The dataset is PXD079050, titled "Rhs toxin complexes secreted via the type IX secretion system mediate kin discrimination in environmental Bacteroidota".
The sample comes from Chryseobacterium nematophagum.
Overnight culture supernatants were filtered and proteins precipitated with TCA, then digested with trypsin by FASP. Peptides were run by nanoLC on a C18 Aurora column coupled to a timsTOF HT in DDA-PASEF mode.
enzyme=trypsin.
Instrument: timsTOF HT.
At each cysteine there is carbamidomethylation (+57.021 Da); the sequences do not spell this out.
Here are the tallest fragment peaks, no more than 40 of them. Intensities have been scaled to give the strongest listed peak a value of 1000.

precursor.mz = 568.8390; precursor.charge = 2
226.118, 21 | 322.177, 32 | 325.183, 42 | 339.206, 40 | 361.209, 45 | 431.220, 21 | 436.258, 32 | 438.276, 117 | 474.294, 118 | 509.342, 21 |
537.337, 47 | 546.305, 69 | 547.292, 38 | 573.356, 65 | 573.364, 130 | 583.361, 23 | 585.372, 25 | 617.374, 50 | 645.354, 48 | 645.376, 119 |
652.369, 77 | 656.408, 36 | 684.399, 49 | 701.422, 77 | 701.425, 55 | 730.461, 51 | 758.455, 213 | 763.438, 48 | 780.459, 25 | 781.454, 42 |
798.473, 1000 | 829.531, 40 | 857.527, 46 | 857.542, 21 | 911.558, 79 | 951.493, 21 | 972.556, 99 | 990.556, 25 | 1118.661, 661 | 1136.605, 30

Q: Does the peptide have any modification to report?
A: Nope.

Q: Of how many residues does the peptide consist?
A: 10 residues long.

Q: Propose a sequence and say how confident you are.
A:
1. QPIPQVLVDK | 0.99

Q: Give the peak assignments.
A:
226.118	b2
322.177	b3-17
339.206	b3
361.209	y3
436.258	b4
438.276	int. IPQV
474.294	y4
537.337	int. PQVLV
546.305	b5-18
547.292	b5-17
573.364	y5
645.376	b6-18
652.369	int. PQVLVD
684.399	y6-17
701.422	y6
758.455	b7-18
780.459	y7-18
781.454	y7-17
798.473	y7
857.527	b8-18
911.558	y8
972.556	b9-18
990.556	b9

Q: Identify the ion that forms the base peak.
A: m/z 798.473 is due to y7, that is, the last 7 residues (PQVLVDK), charge 1+.

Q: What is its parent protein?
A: Dipeptidyl carboxypeptidase (D1631_05005, A0A3M7TCW1), residues 557 to 566; it is shared, with other genes numbering 1.

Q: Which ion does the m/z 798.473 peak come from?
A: The signal at m/z 798.473 is annotated y7: the last 7 residues (PQVLVDK), charge 1+.